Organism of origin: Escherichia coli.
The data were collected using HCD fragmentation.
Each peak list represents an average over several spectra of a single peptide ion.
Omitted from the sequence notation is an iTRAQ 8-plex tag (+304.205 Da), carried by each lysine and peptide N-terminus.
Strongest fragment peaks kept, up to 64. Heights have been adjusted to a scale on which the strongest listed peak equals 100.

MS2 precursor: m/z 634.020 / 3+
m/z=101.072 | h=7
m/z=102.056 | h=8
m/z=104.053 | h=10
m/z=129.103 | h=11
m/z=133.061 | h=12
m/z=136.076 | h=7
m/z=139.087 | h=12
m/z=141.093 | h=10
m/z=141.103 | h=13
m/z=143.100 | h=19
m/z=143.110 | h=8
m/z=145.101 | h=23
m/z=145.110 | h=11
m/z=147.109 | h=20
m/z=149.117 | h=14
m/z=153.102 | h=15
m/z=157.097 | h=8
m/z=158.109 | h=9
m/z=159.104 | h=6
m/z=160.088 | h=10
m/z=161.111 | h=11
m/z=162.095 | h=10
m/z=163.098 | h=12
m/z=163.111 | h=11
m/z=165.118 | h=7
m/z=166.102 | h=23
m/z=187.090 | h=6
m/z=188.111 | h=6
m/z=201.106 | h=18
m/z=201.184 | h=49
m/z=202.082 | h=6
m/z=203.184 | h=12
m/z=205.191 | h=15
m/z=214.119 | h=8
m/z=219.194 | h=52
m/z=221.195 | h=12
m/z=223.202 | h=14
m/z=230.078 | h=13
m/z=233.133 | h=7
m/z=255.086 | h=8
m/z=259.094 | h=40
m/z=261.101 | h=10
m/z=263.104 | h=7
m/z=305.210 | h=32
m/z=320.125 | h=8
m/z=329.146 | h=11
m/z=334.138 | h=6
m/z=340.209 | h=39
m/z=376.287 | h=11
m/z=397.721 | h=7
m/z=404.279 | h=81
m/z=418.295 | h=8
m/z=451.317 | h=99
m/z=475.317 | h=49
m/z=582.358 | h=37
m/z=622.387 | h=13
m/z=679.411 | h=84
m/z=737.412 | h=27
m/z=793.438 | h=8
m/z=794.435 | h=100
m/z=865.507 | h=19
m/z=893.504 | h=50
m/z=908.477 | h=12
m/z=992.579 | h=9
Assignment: VAFDGVVNDPMK
Conf.: 99%
Alternatives: -
Molecular formula: C71[13C]14H138N20[15N]2O24S | Share of listed intensity explained: 58% | Cleavages seen: 11 of 11 | From protein: AsmA family protein YhjG (yhjG, P37645) | Residues: 262-273 | Species: Escherichia coli
Identified fragments:
m/z=101.072 | h=7 | annotation=?
m/z=102.056 | h=8 | annotation=?
m/z=104.053 | h=10 | annotation=imm. M
m/z=129.103 | h=11 | annotation=int(GV-CO)
m/z=133.061 | h=12 | annotation=?
m/z=136.076 | h=7 | annotation=?
m/z=139.087 | h=12 | annotation=?
m/z=141.093 | h=10 | annotation=?
m/z=141.103 | h=13 | annotation=?
m/z=143.100 | h=19 | annotation=?
m/z=143.110 | h=8 | annotation=?
m/z=145.101 | h=23 | annotation=?
m/z=145.110 | h=11 | annotation=?
m/z=147.109 | h=20 | annotation=?
m/z=149.117 | h=14 | annotation=?
m/z=153.102 | h=15 | annotation=?
m/z=157.097 | h=8 | annotation=int(GV)
m/z=158.109 | h=9 | annotation=?
m/z=159.104 | h=6 | annotation=?
m/z=160.088 | h=10 | annotation=?
m/z=161.111 | h=11 | annotation=?
m/z=162.095 | h=10 | annotation=?
m/z=163.098 | h=12 | annotation=?
m/z=163.111 | h=11 | annotation=?
m/z=165.118 | h=7 | annotation=?
m/z=166.102 | h=23 | annotation=?
m/z=187.090 | h=6 | annotation=?
m/z=188.111 | h=6 | annotation=?
m/z=201.106 | h=18 | annotation=?
m/z=201.184 | h=49 | annotation=?
m/z=202.082 | h=6 | annotation=int(ND-CO)
m/z=203.184 | h=12 | annotation=?
m/z=205.191 | h=15 | annotation=?
m/z=214.119 | h=8 | annotation=int(VN)
m/z=219.194 | h=52 | annotation=?
m/z=221.195 | h=12 | annotation=?
m/z=223.202 | h=14 | annotation=?
m/z=230.078 | h=13 | annotation=int(ND)
m/z=233.133 | h=7 | annotation=?
m/z=255.086 | h=8 | annotation=?
m/z=259.094 | h=40 | annotation=?
m/z=261.101 | h=10 | annotation=?
m/z=263.104 | h=7 | annotation=int(FD)
m/z=305.210 | h=32 | annotation=whole tag
m/z=320.125 | h=8 | annotation=int(FDG)
m/z=329.146 | h=11 | annotation=int(VND)
m/z=334.138 | h=6 | annotation=int(AFD)
m/z=340.209 | h=39 | annotation=y3^2
m/z=376.287 | h=11 | annotation=a1
m/z=397.721 | h=7 | annotation=y4^2
m/z=404.279 | h=81 | annotation=b1
m/z=418.295 | h=8 | annotation=?
m/z=451.317 | h=99 | annotation=y1
m/z=475.317 | h=49 | annotation=b2
m/z=582.358 | h=37 | annotation=y2
m/z=622.387 | h=13 | annotation=b3
m/z=679.411 | h=84 | annotation=y3
m/z=737.412 | h=27 | annotation=b4
m/z=793.438 | h=8 | annotation=?
m/z=794.435 | h=100 | annotation=b5
m/z=865.507 | h=19 | annotation=a6
m/z=893.504 | h=50 | annotation=b6
m/z=908.477 | h=12 | annotation=y5
m/z=992.579 | h=9 | annotation=b7